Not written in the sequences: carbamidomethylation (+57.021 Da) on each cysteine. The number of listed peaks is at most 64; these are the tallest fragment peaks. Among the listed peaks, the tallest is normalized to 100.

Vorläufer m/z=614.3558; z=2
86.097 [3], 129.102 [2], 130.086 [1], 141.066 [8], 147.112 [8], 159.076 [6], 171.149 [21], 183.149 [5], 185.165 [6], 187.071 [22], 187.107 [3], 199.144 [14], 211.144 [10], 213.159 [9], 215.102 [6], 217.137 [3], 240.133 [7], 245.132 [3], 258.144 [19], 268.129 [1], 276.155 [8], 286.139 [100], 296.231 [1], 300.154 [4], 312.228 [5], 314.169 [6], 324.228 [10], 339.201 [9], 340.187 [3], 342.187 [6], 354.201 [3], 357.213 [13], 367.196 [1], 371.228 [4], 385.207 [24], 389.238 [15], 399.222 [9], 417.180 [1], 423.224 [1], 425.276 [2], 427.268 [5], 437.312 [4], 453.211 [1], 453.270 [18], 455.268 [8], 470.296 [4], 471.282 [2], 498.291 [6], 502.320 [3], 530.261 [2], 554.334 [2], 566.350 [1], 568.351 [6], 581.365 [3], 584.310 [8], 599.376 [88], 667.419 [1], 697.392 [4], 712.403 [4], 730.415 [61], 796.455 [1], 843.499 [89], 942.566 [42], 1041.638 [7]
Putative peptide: ADVVLMPLLEK 99%
Mods: none
Chemical formula: C56H98N12O16S
Calculated mass: 1226.6944 Da
Share of listed intensity explained: 88%
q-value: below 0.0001
Protein: Neuropeptide (NEZAVI_LOCUS15863, A0A9P0HVU8)
Fragment matches: imm(L/I) 86.10, y1-H2O+ 129.10, y1-NH3+ 130.09, y1+ 147.11, a2+ 159.08, int(VV-CO) 171.15, int(PL-CO) 183.15, int(VL-CO) 185.17, b2+ 187.07, int(DV-CO) 187.11, int(VV) 199.14, int(PL) 211.14, int(VL) 213.16, int(DV) 215.10, int(LM-CO) 217.14, int(LM) 245.13, a3+ 258.14, b3-H2O+ 268.13, y2+ 276.16, b3+ 286.14, int(VVL) 312.23, int(DVV) 314.17, int(PLL) 324.23, a4+ 357.21, b4-H2O+ 367.20, y3-H2O+ 371.23, b4+ 385.21, y3+ 389.24, int(PLLE) 453.27, int(LMPL) 455.27, a5+ 470.30, b5+ 498.29, y4+ 502.32, y5-H2O+ 581.37, y5+ 599.38, y6-H2O+ 712.40, y6+ 730.42, y7+ 843.50, y8+ 942.57, y9+ 1041.64

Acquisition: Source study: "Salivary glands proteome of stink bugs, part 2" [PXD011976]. Sampled organism(s): Nezara viridula. Sample details: material: salivary glands; sex and stage: mature female; extract: soluble protein extract, trypsin digest. The protease here was trypsin. Instrument | Q Exactive Plus.